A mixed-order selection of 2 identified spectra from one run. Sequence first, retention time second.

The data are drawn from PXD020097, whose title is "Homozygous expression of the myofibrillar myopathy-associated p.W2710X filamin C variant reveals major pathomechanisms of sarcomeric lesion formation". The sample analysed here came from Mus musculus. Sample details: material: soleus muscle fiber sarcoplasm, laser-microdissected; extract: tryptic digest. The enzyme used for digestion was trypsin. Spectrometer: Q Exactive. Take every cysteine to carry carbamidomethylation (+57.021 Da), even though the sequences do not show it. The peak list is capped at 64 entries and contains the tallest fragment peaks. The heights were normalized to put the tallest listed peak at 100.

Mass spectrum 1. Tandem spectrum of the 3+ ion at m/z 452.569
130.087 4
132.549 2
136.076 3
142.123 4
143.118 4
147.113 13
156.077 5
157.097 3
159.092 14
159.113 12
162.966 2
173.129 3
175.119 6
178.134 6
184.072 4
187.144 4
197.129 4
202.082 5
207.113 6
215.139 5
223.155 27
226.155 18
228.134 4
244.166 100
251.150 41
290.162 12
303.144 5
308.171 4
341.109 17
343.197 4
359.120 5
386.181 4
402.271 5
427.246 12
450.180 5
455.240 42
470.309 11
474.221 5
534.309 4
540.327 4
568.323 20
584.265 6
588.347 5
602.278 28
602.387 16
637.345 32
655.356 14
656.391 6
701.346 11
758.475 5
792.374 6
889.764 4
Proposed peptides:
- HIGFLSVQDDPK, probability 0.99
Matched peaks: 130.087 y1-NH3; 147.113 y1; 223.155 a2; 226.155 y2-H2O; 228.134 int VQ; 244.166 y2; 251.150 b2; 290.162 b3-H2O; 308.171 b3; 359.120 int QDD; 386.181 y7-NH3++; 427.246 a4; 455.240 b4; 474.221 y4; 540.327 a5; 568.323 b5; 584.265 y5-H2O; 602.278 y5; 637.345 b6-H2O; 655.356 b6; 701.346 y6
RT: 47.8 min

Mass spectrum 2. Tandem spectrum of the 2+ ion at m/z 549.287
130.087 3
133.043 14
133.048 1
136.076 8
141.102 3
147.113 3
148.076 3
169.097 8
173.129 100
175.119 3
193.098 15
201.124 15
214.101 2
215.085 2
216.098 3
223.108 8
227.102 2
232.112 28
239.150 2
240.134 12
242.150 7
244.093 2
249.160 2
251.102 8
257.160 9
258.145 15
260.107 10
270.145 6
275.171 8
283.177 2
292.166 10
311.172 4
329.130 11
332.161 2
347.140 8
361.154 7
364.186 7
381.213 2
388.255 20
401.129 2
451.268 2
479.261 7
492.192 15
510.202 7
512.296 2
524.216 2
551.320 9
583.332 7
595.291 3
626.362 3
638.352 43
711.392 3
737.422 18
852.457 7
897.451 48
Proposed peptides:
- TVCVSYLQK, probability 0.99
Matched peaks: 130.087 y1-NH3; 133.043 immonium C(cam); 136.076 immonium Y; 147.113 y1; 173.129 a2; 201.124 b2; 223.108 int SY-CO; 232.112 int VC-CO; 242.150 int LQ; 251.102 int SY; 257.160 y2-H2O; 258.145 y2-NH3; 260.107 int VC; 275.171 y2; 329.130 int CVS-H2O; 347.140 int CVS; 361.154 b3; 364.186 int SYL; 388.255 y3; 510.202 int CVSY; 551.320 y4; 638.352 y5; 737.422 y6; 897.451 y7
RT: 40.8 min